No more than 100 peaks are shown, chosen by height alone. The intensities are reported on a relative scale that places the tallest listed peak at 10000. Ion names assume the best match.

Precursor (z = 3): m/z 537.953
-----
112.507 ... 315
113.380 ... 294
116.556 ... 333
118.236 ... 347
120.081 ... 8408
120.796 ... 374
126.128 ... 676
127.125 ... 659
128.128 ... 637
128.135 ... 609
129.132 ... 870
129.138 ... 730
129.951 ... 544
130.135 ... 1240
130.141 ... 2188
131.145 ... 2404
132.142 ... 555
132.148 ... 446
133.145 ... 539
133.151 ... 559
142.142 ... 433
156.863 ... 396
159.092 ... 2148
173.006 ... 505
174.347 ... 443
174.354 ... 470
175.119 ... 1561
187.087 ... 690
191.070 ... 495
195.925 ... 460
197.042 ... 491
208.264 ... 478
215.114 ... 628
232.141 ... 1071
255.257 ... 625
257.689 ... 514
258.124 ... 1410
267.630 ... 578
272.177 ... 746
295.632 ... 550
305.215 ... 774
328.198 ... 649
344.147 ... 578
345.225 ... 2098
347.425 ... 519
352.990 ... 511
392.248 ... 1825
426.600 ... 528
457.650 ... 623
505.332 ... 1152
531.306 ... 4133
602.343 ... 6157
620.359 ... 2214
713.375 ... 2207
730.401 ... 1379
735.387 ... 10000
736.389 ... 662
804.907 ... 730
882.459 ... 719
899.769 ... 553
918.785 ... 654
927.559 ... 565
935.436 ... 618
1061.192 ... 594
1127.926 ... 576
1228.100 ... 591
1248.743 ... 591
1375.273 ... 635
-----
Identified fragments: 120.08: imm(F), 126.13: tag reporter, 127.13: tag reporter, 128.13: tag reporter, 128.14: tag reporter, 129.13: tag reporter, 129.14: tag reporter, 130.14: tag reporter, 130.14: tag reporter, 131.15: tag reporter, 132.14: tag reporter, 132.15: tag reporter, 133.15: tag reporter, 133.15: tag reporter, 159.09: imm(W), 175.12: y1+, 215.11: y2-NH3+, 232.14: y2+, 258.12: internal AW, 305.22: whole tag, 328.20: y3-NH3+, 344.15: internal LDD, 345.23: y3+, 392.25: b1+, 505.33: b2+, 531.31: y4+, 602.34: y5+, 620.36: b3+, 713.38: y6-NH3+, 730.40: y6+, 735.39: b4+, 736.39: b4+ iso1, 882.46: b5+
Interpretation: [TMTpro]-SLDDFQAWLGR
P(correct): 99%
Modified residues: a TMTpro tag on the N-terminus
Formula: C67[13C]7H111N17[15N]2O21
Calculated monoisotopic mass: 1610.8377 Da
Bond coverage: 10 of 10
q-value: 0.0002
Species: Mus musculus
Observed mass: 1610.837 Da
Order not shown by the fragments: none

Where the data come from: Sample species: Mus musculus. Conditions of this sample: strain: Ts65Dn x B6C3F1 offspring; material: cerebral cortex synaptic fraction; extract: Triton-insoluble synaptic fraction. Peptides were generated by digestion with trypsin. Acquired on Orbitrap Fusion.